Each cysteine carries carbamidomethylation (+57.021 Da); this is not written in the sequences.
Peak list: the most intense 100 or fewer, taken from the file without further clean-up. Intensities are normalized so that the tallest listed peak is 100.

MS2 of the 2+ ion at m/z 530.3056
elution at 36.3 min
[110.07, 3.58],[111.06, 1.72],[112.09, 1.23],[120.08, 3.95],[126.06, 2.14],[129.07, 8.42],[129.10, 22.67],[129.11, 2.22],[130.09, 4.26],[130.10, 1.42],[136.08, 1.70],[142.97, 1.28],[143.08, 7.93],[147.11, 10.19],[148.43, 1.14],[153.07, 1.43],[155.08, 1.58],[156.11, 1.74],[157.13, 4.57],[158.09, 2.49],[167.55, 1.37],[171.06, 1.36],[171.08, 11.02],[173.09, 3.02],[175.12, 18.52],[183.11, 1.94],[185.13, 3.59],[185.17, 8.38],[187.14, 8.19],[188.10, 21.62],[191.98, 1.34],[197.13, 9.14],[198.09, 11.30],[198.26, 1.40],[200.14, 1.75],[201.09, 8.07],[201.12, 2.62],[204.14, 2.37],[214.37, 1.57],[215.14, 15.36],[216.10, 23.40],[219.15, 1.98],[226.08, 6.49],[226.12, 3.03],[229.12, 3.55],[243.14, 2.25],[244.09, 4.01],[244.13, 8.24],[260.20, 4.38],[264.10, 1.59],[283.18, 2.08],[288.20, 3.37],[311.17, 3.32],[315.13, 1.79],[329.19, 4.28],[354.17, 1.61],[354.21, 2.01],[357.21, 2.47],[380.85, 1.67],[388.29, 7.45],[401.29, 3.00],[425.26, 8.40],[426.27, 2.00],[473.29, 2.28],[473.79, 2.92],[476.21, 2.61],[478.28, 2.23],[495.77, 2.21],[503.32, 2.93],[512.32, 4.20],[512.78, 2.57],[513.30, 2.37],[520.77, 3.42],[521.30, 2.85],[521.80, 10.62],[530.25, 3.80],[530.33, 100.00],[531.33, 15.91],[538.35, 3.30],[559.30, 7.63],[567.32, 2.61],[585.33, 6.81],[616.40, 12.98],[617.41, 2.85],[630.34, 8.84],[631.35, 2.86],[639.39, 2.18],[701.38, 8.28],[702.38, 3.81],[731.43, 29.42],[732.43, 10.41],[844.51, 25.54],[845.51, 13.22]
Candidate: NTLN[Deamidated]IDKLK 0.99
Mods: deamidation on N4; Chemical formula: C46H82N12O16; Intensity explained: 37%; Organism: Homo sapiens; Observed mass: 1058.597 Da
Annotation:
y1	147.11
y2	260.20
y3	388.29
y4	503.32
y5	616.40
y6	731.43
y7	844.51
y8^2+	473.29
b2	216.10
b3	329.19
y1-H2O	129.10
y1-NH3	130.09
y6-H2O^2+	357.21
b2-H2O	198.09
b3-H2O	311.17
a2	188.10
precursor-H2O^2+	521.30
precursor-NH3^2+	521.80
y5 M+1	617.41
y6 M+1	732.43
y7 M+1	845.51

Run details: The sample derives from Homo sapiens. Protease used: trypsin. Fragmentation method: HCD.